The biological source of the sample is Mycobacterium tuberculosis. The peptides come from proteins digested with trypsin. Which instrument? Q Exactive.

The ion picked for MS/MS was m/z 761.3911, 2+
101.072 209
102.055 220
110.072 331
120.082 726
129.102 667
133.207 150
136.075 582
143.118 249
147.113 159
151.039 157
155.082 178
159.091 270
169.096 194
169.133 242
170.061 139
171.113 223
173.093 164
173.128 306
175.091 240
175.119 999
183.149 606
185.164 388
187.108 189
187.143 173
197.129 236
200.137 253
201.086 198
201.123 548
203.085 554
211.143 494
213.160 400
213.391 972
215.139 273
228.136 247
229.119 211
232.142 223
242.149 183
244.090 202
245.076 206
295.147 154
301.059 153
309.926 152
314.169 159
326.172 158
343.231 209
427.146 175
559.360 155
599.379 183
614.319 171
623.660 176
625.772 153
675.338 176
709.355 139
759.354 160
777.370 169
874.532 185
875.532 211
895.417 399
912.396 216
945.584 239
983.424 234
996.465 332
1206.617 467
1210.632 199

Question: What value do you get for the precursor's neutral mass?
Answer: The expression (m/z − 1.00728) × 2 evaluates to 1520.768 Da.

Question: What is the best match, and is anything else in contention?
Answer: MALPLTGYLNSEGR
Probability: 99%

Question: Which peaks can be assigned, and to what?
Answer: 175.119 -> y1+ +R; 232.142 -> y2+ +G; 675.338 -> y6+; 895.417 -> y8+ +GY; 996.465 -> y9+ +T; 1206.617 -> y11+ +PL; 203.085 -> b2+ +MA; 175.091 -> a2+; 102.055 -> imm E; 136.075 -> imm Y

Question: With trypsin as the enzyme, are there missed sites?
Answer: No.

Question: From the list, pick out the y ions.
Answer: y1, y2, y6, y8, y9 and y11.

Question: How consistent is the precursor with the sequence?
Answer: The deviation from the calculated m/z of 761.3901 is +1.3 ppm.